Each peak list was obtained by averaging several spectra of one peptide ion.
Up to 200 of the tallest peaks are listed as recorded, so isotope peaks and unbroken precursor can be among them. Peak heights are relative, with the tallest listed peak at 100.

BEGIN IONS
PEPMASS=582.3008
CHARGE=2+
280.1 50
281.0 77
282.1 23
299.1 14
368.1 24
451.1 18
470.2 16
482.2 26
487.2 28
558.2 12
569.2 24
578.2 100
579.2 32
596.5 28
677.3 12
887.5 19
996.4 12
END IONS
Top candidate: SLASQVPLSFD - 90%
Monoisotopic mass: 1162.5870 Da | Cleavages seen: 4 of 10 | Protein match: Sucrose synthase 1 (SH-1, P04712) | Species: Zea mays | Order taken from the database: S1-Q5, P7-L8, F10-D11
Fragment assignments: 281.0 (y2 +FD), 368.1 (y3 +S), 578.2 (y5 +PL), 677.3 (y6 +V), 487.2 (b5), 470.2 (b5-NH3), 569.2 (b6-NH3), 558.2 (a6), 579.2 (y5 13C)

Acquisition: The sample derives from Zea mays. Frag. method: HCD. Fragment tolerance: 0.5 m/z.